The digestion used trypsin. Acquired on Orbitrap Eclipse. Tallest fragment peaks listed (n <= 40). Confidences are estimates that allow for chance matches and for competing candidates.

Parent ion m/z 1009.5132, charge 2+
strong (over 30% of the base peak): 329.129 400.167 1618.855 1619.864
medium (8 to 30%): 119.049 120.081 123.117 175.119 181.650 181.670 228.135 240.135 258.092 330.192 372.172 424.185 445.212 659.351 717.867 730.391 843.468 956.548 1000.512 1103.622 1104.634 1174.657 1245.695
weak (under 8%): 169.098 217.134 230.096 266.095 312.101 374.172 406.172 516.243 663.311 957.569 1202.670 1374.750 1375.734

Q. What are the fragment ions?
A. 175.119 [y1 +R] | 659.351 [y6] | 730.391 [y7 +A] | 843.468 [y8 +I] | 956.548 [y9 +L] | 1103.622 [y10 +F] | 1174.657 [y11 +A] | 1245.695 [y12 +A] | 1374.750 [y13 +E] | 1618.855 [y15 +PF] | 258.092 [b2 +C(cam)P] | 329.129 [b3 +A] | 400.167 [b4 +A] | 230.096 [a2] | 372.172 [a4] | 1000.512 [p-H2O 2+] | 169.098 [int PA] | 240.135 [int PAA] | 374.172 [int PFE] | 445.212 [int APFE] | 516.243 [int PFEAA] | 663.311 [int PFEAAF] | 120.081 [imm. F] | 1104.634 [y10 isotope] | 1619.864 [y15 isotope]

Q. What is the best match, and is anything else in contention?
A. C(cam)PAAPFEAAFLIAAQLGDR
ID confidence: confident, 99%

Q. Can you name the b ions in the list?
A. b2, b3 and b4.

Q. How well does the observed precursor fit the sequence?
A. Using the theoretical m/z of 1009.5118, one obtains an error of +1.3 ppm.